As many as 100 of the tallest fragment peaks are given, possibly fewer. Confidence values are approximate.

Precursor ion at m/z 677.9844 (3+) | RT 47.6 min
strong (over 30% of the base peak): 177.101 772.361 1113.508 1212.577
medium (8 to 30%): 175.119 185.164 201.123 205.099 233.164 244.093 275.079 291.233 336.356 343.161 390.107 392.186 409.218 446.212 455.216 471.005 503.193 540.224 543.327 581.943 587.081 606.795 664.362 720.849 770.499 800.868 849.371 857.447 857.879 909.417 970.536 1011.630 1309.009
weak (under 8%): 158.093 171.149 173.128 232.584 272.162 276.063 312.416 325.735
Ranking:
- GFLNC(cam)DLVGFHTFDYAR [secure]
PTMs: carbamidomethylation on C5
Calculated monoisotopic mass: 2030.9309 Da
Error: +0.2 ppm
Explained intensity: 62%
Measured neutral mass: 2030.931 Da
Fragment ions: y9 1113.508; a2 177.101; y6 772.361; y10 1212.577; y13++ 800.868; y10++ 606.795; b2 205.099; y12++ 720.849; y7 909.417; internal NC(cam)D 390.107; y3 409.218; y14-NH3++ 849.371; internal LNC(cam)D 503.193; y1 175.119; y14++ 857.879; internal NC(cam) 275.079; y3-NH3 392.186; y7-H2O++ 446.212; y7++ 455.216; internal C(cam)D 276.063; y1-NH3 158.093

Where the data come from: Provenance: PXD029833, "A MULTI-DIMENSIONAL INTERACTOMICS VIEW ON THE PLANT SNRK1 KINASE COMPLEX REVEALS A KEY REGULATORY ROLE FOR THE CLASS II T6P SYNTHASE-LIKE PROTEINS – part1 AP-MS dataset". Species sampled: Arabidopsis thaliana. Proteins were subjected to digestion with trypsin.